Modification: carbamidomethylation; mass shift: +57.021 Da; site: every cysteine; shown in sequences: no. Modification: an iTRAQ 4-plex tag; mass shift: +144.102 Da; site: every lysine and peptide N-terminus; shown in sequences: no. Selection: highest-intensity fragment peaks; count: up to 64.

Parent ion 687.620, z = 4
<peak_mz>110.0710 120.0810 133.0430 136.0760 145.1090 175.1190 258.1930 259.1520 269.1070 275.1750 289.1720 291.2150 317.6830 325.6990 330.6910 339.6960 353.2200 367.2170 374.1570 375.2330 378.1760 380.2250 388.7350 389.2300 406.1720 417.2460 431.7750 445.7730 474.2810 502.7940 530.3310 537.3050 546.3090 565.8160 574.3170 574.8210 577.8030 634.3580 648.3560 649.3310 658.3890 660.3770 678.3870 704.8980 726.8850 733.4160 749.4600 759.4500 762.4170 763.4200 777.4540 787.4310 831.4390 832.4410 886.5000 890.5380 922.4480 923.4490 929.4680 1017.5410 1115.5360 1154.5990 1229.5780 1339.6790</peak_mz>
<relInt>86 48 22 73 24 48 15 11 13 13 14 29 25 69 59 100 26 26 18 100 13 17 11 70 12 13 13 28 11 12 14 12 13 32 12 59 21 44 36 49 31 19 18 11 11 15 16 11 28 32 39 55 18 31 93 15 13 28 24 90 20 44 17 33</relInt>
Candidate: KCTVIGGSGFLGQHMVEQLLER, almost certain
Modifications: only the fixed ones
Formula: C114[13C]6H199N33[15N]2O34S2
Monoisotopic mass: 2746.4502 Da
Cleavages seen: 18 of 21
From protein: Sterol-4-alpha-carboxylate 3-dehydrogenase, decarboxylating (Nsdhl, Q9R1J0)
Protein positions: 28-49
Taxon: Mus musculus
Precursor neutral mass: 2746.451 Da
Residues the ladder does not order: K1-C2, G12-Q13, L20-E21
Assignments: 339.6960 (b3(2+)) | 886.5000 (y7) | 1017.5410 (y8) | 110.0710 (imm(H)) | 389.2300 (b4(2+)) | 330.6910 (b3-18(2+)) | 574.8210 (b9(2+)) | 787.4310 (y6) | 175.1190 (y1) | 120.0810 (imm(F)) | 1154.5990 (y9) | 777.4540 (b4) | 648.3560 (b10(2+)) | 1339.6790 (y11) | 565.8160 (b9-18(2+)) | 658.3890 (y5) | 445.7730 (b5(2+)) | 145.1090 (tag ion) | 929.4680 (y17(2+)) | 133.0430 (imm(C(cam))) | 577.8030 (y9(2+)) | 660.3770 (b3-18) | 678.3870 (b3) | 380.2250 (b4-18(2+)) | 749.4600 (a4) | 890.5380 (b5) | 289.1720 (b2(2+)) | 530.3310 (y4) | 417.2460 (y3) | 546.3090 (b8(2+)) | 269.1070 (int. HM) | 502.7940 (b7(2+)) | 537.3050 (b8-18(2+)) | 704.8980 (b11(2+)) | 726.8850 (y12(2+)) | 474.2810 (b6(2+)) | 759.4500 (b4-18)

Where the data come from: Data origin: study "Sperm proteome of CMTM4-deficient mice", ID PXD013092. organism=Mus musculus. Sample details: material: sperm; itraq mix: Cmtm4 knockout and wild type. Digest: trypsin. Measurements were performed with Q Exactive as the instrument.